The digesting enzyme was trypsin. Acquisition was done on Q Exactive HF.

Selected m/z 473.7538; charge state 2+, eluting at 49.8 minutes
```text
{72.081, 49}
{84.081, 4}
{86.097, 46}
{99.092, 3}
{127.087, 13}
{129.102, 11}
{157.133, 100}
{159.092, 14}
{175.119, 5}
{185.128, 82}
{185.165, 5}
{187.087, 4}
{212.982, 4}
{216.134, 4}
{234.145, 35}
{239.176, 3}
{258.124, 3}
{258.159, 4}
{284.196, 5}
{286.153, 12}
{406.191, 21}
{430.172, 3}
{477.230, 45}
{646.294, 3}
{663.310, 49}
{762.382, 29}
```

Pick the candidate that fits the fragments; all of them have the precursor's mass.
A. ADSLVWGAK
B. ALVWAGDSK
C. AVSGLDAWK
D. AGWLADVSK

B (ALVWAGDSK). The b and y ions that match come to 0 for A, 7 for B, 0 for C and 1 for D.

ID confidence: 0.99
Assignments: 72.08 Imm-V | 84.08 Imm-K-NH3 | 86.10 Imm-L/I | 129.10 y1-H2O | 157.13 a2 | 159.09 Imm-W | 185.13 b2 | 216.13 y2-H2O | 234.15 y2 | 258.12 internal WA | 258.16 internal VW-CO | 284.20 b3 | 286.15 internal VW | 406.19 y4 | 430.17 internal WAGD | 477.23 y5 | 663.31 y6 | 762.38 y7